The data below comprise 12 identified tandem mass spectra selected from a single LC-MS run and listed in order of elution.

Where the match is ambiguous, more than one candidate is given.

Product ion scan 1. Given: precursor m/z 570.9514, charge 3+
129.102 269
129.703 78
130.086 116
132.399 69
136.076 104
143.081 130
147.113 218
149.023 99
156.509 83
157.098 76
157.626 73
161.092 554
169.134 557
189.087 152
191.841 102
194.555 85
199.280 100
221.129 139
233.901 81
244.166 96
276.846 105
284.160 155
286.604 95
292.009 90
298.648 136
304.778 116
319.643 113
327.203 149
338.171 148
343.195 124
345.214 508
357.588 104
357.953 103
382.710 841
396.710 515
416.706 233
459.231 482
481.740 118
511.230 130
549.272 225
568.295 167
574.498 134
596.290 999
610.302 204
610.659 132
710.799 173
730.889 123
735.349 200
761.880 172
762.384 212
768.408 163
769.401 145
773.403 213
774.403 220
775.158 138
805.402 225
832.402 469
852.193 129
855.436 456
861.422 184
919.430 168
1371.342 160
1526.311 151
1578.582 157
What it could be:
* TSGGRHPVSPWGM(ox)PTK (prob. 99%)
Share of listed intensity explained: 60%
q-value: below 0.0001
From protein: Large ribosomal subunit protein uL2 (rplB, B6EPS8)
Assignments: 129.102 y1-H2O, 130.086 y1-NH3, 147.113 y1, 161.092 a2, 189.087 b2, 284.160 int PVS, 298.648 b6++, 327.203 y3-H2O, 338.171 b7-H2O++, 345.214 y3, 396.710 b8++, 416.706 y7++, 459.231 b5, 549.272 y5, 568.295 a6, 596.290 b6, 610.302 b12++, 735.349 y6, 761.880 y14++, 762.384 y14++ isotope, 768.408 y7-CH4SO, 773.403 y15-CH4SO++, 774.403 b8-H2O, 805.402 y15++, 832.402 y7, 855.436 y8-CH4SO, 861.422 b9-H2O, 919.430 y8

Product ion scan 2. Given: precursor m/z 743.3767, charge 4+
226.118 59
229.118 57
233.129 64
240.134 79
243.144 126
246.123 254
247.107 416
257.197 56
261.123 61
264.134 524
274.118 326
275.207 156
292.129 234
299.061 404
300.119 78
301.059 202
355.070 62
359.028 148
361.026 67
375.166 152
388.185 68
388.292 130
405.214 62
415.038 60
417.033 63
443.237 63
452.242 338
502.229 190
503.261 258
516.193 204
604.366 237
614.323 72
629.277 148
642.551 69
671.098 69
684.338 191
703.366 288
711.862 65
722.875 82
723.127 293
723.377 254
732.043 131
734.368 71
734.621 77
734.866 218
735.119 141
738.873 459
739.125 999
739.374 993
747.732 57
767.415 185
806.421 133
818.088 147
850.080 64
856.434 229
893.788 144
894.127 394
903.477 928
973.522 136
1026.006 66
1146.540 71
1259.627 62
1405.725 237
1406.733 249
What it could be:
* QYIDEKTM(ox)AQNVKPYNKPSDSEIKK (prob. 90%)
Share of listed intensity explained: 69%
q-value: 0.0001
From protein: Multifunctional fusion protein (msrA, B6EQ87)
Assignments: 229.118 int ID, 233.129 int PY-CO, 243.144 int NK, 257.197 y2-H2O, 261.123 int PY, 264.134 a2, 274.118 b2-H2O, 275.207 y2, 292.129 b2, 300.119 int PSD, 375.166 int PYN, 388.185 b3-NH3, 388.292 y3, 405.214 b3, 443.237 y8-H2O++, 452.242 y8++, 502.229 b4-H2O, 503.261 int KPYN, 516.193 int PSDSE, 604.366 y5, 629.277 int PSDSEI, 703.366 y12++, 732.043 y19+++, 738.873 p-H2O++++, 739.125 p-NH3++++, 739.374 p-NH3++++ isotope, 767.415 y13++, 806.421 y7, 893.788 y23+++, 894.127 y23+++ isotope, 903.477 y8, 973.522 y17++, 1026.006 b17-NH3++, 1405.725 y12, 1406.733 y12 isotope

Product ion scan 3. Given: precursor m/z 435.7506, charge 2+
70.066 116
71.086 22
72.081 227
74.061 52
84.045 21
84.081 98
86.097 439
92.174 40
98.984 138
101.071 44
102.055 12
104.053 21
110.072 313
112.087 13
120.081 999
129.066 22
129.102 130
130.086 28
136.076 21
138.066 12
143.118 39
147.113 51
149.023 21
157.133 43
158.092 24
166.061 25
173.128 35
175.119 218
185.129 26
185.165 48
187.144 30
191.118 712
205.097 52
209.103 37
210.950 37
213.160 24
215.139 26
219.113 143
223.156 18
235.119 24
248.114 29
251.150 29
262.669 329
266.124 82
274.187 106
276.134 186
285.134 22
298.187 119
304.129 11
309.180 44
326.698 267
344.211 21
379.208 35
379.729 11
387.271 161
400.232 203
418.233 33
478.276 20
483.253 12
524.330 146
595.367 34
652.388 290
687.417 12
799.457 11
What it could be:
* AFGAHLVR (prob. 99%)
Share of listed intensity explained: 81%
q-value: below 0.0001
From protein: Phosphoenolpyruvate carboxylase (ppc, B6EMN4)
Assignments: 72.081 V immonium, 86.097 L/I immonium, 101.071 int GA-CO, 110.072 H immonium, 112.087 R-NH3 immonium, 120.081 F immonium, 129.066 int GA, 158.092 y1-NH3, 175.119 y1, 185.165 int LV-CO, 191.118 a2, 205.097 int FG, 209.103 int AH, 213.160 int LV, 219.113 b2, 223.156 int HL-CO, 251.150 int HL, 262.669 y4++, 266.124 int GAH, 274.187 y2, 276.134 b3, 298.187 y5++, 326.698 y6++, 379.208 int GAHL, 387.271 y3, 400.232 y7++, 524.330 y4, 595.367 y5, 652.388 y6, 799.457 y7

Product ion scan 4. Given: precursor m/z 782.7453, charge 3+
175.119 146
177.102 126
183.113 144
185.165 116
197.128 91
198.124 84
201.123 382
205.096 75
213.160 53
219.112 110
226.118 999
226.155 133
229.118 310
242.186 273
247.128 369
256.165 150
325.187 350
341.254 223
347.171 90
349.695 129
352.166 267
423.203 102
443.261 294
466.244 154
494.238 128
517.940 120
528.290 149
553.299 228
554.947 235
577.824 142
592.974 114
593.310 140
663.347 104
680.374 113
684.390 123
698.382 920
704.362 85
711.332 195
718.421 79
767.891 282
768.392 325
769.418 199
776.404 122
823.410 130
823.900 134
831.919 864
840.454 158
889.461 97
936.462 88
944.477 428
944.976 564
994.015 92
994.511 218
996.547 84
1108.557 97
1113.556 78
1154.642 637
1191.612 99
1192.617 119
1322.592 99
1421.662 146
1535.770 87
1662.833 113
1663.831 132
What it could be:
* LKVYAGVEHNHSAQQPQVLDI (prob. 90%)
Share of listed intensity explained: 38%
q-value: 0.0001
From protein: Large ribosomal subunit protein uL13 (rplM, B6ELJ5)
Assignments: 229.118 y2-H2O, 242.186 b2, 247.128 y2, 325.187 int PQV, 341.254 b3, 553.299 int PQVLD, 684.390 y6, 767.891 b14++, 768.392 b14++ isotope, 823.410 b15-NH3++, 831.919 b15++, 944.477 b17++, 944.976 b17++ isotope, 994.015 b18++, 994.511 y9-NH3, 1108.557 y20-NH3++, 1662.833 b15, 1663.831 b15 isotope

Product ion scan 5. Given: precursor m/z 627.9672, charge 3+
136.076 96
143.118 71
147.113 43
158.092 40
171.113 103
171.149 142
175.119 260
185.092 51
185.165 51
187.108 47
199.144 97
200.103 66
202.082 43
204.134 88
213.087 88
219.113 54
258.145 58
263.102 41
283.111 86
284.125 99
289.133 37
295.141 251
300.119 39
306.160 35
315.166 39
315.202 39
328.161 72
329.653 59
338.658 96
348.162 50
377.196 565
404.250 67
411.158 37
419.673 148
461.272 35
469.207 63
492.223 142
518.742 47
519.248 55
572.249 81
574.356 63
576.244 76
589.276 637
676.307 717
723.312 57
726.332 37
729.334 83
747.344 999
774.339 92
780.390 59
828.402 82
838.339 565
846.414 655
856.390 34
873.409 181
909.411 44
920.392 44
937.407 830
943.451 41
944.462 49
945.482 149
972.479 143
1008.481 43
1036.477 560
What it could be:
* KGEM(ox)NFDVVVASPDAMR (prob. 99%)
Share of listed intensity explained: 88%
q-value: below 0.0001
From protein: Large ribosomal subunit protein uL1 (rplA, B6ENR6)
Assignments: 143.118 int VA-CO, 158.092 y1-NH3, 171.113 int VA, 171.149 int VV-CO, 175.119 y1, 185.092 int SP, 199.144 int VV, 213.087 int PD, 258.145 int VAS, 263.102 int FD, 284.125 int PDA, 289.133 y2-NH3, 295.141 y5++, 300.119 int SPD, 306.160 y2, 315.166 b3, 329.653 y6-H2O++, 338.658 y6++, 377.196 y3, 411.158 b7-NH3++, 419.673 b7++, 469.207 b8++, 492.223 y4, 518.742 b9++, 519.248 b9++ isotope, 572.249 y5-NH3, 576.244 b5, 589.276 y5, 676.307 y6, 723.312 b6, 729.334 y7-H2O, 747.344 y7, 774.339 b7-CH4SO, 828.402 y8-H2O, 838.339 b7, 846.414 y8, 873.409 b8-CH4SO, 909.411 a8, 937.407 b8, 945.482 y9, 972.479 b9-CH4SO, 1008.481 a9, 1036.477 b9

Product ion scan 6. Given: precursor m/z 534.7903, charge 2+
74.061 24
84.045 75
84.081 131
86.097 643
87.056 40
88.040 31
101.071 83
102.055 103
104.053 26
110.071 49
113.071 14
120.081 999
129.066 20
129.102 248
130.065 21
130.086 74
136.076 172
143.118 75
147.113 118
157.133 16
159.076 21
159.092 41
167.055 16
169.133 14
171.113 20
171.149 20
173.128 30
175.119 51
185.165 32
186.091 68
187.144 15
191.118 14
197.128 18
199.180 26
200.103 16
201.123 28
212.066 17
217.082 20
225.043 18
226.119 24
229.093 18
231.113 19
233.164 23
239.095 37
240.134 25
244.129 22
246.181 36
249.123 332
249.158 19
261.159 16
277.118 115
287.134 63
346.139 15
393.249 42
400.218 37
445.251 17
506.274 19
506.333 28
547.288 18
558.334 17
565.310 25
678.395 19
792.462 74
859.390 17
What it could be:
* FESAQLFVK (prob. 99%)
Share of listed intensity explained: 73%
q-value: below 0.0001
From protein: Membrane protein (VSAL_II1088, B6EPX8)
Assignments: 84.045 E-H2O immonium, 84.081 K-NH3 immonium, 86.097 L/I immonium, 101.071 Q immonium, 102.055 E immonium, 120.081 F immonium, 129.102 y1-H2O, 130.086 y1-NH3, 147.113 y1, 159.076 int SA, 200.103 int AQ, 217.082 int ES, 233.164 int LF-CO, 246.181 y2, 249.123 a2, 261.159 int LF, 277.118 b2, 287.134 int SAQ, 346.139 b3-H2O, 393.249 y3, 400.218 int SAQL, 506.333 y4, 792.462 y7

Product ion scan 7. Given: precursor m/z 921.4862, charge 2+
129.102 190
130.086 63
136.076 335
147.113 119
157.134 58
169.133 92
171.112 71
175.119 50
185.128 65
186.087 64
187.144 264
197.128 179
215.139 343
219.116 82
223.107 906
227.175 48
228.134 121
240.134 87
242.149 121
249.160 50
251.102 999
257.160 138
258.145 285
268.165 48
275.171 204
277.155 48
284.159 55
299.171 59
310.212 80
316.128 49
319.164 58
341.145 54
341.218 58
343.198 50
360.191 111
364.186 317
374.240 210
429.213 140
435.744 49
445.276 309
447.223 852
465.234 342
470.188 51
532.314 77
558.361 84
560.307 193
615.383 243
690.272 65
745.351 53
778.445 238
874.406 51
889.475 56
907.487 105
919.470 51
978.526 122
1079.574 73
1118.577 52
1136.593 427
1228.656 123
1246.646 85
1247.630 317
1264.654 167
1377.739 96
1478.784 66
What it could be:
* SYLTIQGTAEYGLAVQK (prob. 99%)
Share of listed intensity explained: 86%
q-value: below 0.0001
From protein: Aminotransferase (aspC, B6EMI6)
Assignments: 129.102 y1-H2O, 130.086 y1-NH3, 136.076 Y immonium, 147.113 y1, 157.134 int LA-CO, 171.112 int GL, 185.128 int LA, 186.087 int QG, 187.144 int LT-CO, 197.128 int LT-H2O, 215.139 int LT, 223.107 a2, 228.134 int VQ, 242.149 int IQ, 249.160 int YL-CO, 251.102 b2, 257.160 y2-H2O, 258.145 y2-NH3, 275.171 y2, 277.155 int YL, 299.171 int IQG, 341.218 int GLAV, 343.198 int TIQ, 364.186 b3, 374.240 y3, 445.276 y4, 447.223 b4-H2O, 465.234 b4, 558.361 y5, 560.307 b5-H2O, 615.383 y6, 778.445 y7, 889.475 y8-H2O, 907.487 y8, 978.526 y9, 1079.574 y10, 1118.577 y11-H2O, 1136.593 y11, 1246.646 y12-H2O, 1247.630 y12-NH3, 1264.654 y12, 1377.739 y13, 1478.784 y14

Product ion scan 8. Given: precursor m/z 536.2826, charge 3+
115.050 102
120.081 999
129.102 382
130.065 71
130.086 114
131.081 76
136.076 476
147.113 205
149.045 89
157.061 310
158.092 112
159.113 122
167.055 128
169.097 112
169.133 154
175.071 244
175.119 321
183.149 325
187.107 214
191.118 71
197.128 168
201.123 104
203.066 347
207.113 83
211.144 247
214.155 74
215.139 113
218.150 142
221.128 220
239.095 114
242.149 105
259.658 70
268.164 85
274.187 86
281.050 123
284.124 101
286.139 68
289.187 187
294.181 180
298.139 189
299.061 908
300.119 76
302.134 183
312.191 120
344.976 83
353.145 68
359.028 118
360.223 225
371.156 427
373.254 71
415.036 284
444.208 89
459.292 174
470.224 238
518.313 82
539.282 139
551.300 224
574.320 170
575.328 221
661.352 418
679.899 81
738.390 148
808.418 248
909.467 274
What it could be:
* SDVSVPLTFSDVAAAK (prob. 99%)
Share of listed intensity explained: 59%
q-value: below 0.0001
From protein: Iron-sulfur cluster insertion protein ErpA (erpA, B6EL03)
Assignments: 120.081 F immonium, 129.102 y1-H2O, 130.086 y1-NH3, 147.113 y1, 159.113 int VS-CO, 169.097 int VS-H2O, 169.133 int VP-CO, 175.071 a2, 183.149 int PL-CO, 187.107 int VS, 197.128 int VP, 201.123 y2-NH3, 203.066 b2, 211.144 int PL, 215.139 int LT, 218.150 y2, 242.149 int VAA, 284.124 b3-H2O, 286.139 int DVA, 289.187 y3, 294.181 int PLT-H2O, 302.134 b3, 312.191 int PLT, 360.223 y4, 371.156 b4-H2O, 459.292 y5, 470.224 b5-H2O, 551.300 y11-H2O++, 574.320 y6, 661.352 y7, 808.418 y8, 909.467 y9

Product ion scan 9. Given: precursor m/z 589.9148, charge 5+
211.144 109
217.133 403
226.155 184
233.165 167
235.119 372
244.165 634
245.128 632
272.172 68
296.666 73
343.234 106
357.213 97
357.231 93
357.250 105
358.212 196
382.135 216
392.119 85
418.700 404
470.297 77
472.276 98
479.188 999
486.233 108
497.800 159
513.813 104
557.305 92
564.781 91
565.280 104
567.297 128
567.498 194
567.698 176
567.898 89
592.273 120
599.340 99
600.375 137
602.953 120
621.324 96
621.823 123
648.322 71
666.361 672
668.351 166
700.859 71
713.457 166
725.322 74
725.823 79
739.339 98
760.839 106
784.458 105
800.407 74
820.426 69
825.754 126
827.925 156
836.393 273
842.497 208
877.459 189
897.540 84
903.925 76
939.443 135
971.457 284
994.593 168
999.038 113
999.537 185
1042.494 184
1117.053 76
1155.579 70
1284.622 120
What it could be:
* LPFIPHEDPRIWDSTDALELKEVPK (prob. 90%)
Share of listed intensity explained: 48%
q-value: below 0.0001
From protein: Dihydrolipoyl dehydrogenase (lpdA, B6ELF5)
Assignments: 211.144 b2, 226.155 y2-H2O, 244.165 y2, 343.234 y3, 357.213 int KEV, 357.231 y6++, 358.212 b3, 382.135 int HED, 470.297 int LKEV, 472.276 y4, 479.188 int PHED, 513.813 y9++, 567.297 y24^5, 567.498 y24^5 isotope, 567.698 y24^5 2nd isotope, 567.898 y24^5 3rd isotope, 600.375 y5, 666.361 y17+++, 668.351 int PRIWD, 713.457 y6, 800.407 b13-NH3++, 825.754 y21+++, 842.497 y7, 999.038 y17++, 999.537 y17++ isotope, 1117.053 b19++
Probable co-eluting peptide: WPIDQLAPIK (2+), giving 357.250 y3, 784.458 y7, 897.540 y8, 994.593 y9

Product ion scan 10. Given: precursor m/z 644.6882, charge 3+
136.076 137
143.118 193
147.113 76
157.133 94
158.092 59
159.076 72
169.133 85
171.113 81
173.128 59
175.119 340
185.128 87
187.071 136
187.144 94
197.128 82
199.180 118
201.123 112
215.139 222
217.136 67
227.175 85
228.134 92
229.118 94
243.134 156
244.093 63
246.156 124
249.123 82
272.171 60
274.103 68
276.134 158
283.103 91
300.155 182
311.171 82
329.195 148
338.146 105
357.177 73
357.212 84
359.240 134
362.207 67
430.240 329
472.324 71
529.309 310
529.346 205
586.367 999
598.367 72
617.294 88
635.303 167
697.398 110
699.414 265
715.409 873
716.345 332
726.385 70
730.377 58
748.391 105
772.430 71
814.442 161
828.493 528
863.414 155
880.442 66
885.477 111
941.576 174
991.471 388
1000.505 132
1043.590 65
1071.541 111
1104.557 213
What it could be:
* KDITEEFQILEGGLLAR (prob. 99%)
Share of listed intensity explained: 68%
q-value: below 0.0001
From protein: DNA-directed RNA polymerase subunit beta (rpoB, B6ENR3)
Assignments: 143.118 int GL-CO, 157.133 int LA-CO, 158.092 y1-NH3, 159.076 int EG-CO, 171.113 int GL, 175.119 y1, 185.128 int LA, 187.071 int EG, 187.144 int IT-CO, 197.128 int IT-H2O, 199.180 int IL-CO, 201.123 int DI-CO, 215.139 int IT, 227.175 int IL, 228.134 int GGL, 229.118 int DI, 243.134 int LE, 244.093 int EGG, 246.156 y2, 276.134 int FQ, 300.155 int LEG, 357.177 int LEGG, 357.212 b3, 359.240 y3, 472.324 y4, 529.346 y5, 586.367 y6, 697.398 y7-H2O, 715.409 y7, 716.345 b6, 828.493 y8, 863.414 b7, 941.576 y9, 991.471 b8, 1104.557 b9

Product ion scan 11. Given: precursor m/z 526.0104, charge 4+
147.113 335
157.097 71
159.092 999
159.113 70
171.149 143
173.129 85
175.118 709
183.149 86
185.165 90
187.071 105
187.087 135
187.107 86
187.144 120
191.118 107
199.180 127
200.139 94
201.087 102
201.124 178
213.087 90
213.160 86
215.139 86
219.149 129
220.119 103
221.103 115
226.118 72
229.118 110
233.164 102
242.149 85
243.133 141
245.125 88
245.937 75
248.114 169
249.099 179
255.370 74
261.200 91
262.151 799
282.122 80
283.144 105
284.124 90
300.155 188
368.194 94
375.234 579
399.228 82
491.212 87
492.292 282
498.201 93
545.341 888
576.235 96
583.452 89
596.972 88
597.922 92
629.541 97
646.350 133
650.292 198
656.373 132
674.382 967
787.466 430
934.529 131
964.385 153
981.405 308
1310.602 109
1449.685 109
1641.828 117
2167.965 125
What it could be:
* QHPGETMAEWFIEGLLSR (prob. 99%)
Share of listed intensity explained: 64%
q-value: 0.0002
From protein: Zinc carboxypeptidase (VSAL_II0079, B6EQ65)
Assignments: 159.092 W immonium, 173.129 int LS-CO, 175.118 y1, 187.071 int GE, 201.087 int AE, 201.124 int LS, 215.139 int IE-CO, 243.133 int IE, 245.125 y2-NH3, 248.114 b2-H2O, 249.099 b2-NH3, 262.151 y2, 284.124 int PGE, 300.155 int IEG, 375.234 y3, 491.212 b9++, 545.341 y5, 650.292 b6, 656.373 y6-H2O, 674.382 y6, 787.466 y7, 934.529 y8, 964.385 b9-NH3, 981.405 b9

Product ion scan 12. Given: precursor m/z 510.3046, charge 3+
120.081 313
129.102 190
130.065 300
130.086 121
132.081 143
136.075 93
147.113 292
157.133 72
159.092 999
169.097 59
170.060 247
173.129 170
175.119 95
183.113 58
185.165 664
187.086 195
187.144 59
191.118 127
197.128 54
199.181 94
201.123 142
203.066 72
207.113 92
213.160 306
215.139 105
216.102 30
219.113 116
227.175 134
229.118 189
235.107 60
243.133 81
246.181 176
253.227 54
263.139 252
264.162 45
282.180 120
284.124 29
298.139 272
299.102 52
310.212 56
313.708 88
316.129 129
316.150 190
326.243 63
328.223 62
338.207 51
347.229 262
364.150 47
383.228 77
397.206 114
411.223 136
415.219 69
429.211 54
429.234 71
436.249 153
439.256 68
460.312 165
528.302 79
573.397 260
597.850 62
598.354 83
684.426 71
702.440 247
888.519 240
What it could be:
* VILDSIWELLTVK (prob. 99%)
Share of listed intensity explained: 66%
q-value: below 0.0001
From protein: Uncharacterized protein (VSAL_I2848, B6ENB4)
Assignments: 129.102 y1-H2O, 130.086 y1-NH3, 147.113 y1, 159.092 W immonium, 173.129 int SI-CO, 183.113 int SI-H2O, 185.165 a2, 187.144 int LT-CO, 197.128 int LT-H2O, 199.181 int IL-CO, 201.123 int SI, 203.066 int DS, 213.160 b2, 215.139 int LT, 227.175 int IL, 229.118 int LD, 243.133 int EL, 246.181 y2, 298.139 int LDS-H2O, 310.212 int LLT-H2O, 316.129 int WE, 316.150 int LDS, 326.243 b3, 328.223 int LLT, 347.229 y3, 429.211 int IWE, 429.234 int ILDS, 436.249 y7-NH3++, 460.312 y4, 528.302 b5, 573.397 y5, 684.426 y6-H2O, 702.440 y6, 888.519 y7

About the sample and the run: The sample was sourced from Aliivibrio salmonicida LFI1238. The sample: strain: LFI1238; medium: minimal medium with 1% beta-chitin as sole carbon source; time: mid-exponential phase. The digestion used trypsin. Which instrument and fragmentation? Q Exactive and HCD.